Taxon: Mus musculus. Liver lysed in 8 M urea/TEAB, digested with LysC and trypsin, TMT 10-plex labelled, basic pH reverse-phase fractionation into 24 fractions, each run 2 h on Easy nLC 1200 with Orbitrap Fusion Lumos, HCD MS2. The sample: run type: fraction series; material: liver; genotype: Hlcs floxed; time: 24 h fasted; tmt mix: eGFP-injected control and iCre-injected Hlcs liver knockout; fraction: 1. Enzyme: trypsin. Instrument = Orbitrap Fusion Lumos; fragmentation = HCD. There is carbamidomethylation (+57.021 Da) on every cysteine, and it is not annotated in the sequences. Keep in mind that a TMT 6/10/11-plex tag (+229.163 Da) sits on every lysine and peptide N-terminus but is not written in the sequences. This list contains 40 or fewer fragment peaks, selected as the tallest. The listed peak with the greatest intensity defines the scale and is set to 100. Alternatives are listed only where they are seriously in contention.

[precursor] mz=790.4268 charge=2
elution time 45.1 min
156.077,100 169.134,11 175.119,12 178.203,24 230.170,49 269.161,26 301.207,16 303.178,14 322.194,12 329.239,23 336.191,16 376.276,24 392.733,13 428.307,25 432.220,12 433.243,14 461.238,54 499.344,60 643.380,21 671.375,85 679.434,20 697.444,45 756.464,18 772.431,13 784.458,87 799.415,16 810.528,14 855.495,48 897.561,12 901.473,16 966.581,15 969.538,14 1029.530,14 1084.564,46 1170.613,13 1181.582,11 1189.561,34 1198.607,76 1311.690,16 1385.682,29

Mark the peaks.
156.077 = y1, 269.161 = y2, 301.207 = b1, 461.238 = b2, 671.375 = b4, 784.458 = b5, 855.495 = b6, 969.538 = b7, 1084.564 = b8, 1198.607 = b9, 1311.690 = b10, 1181.582 = b9-NH3, 433.243 = a2, 643.380 = a4, 756.464 = a5, 1170.613 = a9, 230.170 = whole tag

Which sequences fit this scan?
ACPLLANDNILH 99%